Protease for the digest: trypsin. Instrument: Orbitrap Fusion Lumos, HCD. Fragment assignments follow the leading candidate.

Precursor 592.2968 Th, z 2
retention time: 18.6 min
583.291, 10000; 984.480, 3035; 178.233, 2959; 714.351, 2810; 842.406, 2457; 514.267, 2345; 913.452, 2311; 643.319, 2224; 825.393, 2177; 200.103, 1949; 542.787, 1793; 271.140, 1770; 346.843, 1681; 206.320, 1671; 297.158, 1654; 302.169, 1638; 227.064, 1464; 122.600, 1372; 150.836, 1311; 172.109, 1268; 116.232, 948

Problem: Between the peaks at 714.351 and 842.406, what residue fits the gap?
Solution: The gap is 128.055, which matches glutamine (Q), residue mass 128.059.

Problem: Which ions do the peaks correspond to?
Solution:
514.267 y6
643.319 y7
714.351 y8
842.406 y9
913.452 y10
984.480 y11
200.103 b2
271.140 b3
825.393 y9-NH3
172.109 a2
583.291 prec-H2O++

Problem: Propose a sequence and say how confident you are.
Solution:
* QAAAQAEGGRPGA, probability 0.99

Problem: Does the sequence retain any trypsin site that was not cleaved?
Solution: No missed sites.

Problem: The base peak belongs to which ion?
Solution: Assignment for m/z 583.291: prec-H2O++, i.e. the whole peptide after loss of water.

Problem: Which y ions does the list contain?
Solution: y6, y7, y8, y9, y10 and y11.

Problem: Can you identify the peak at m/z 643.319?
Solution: The ion at m/z 643.319 is y7, corresponding to the last 7 residues (EGGRPGA), charge 1+.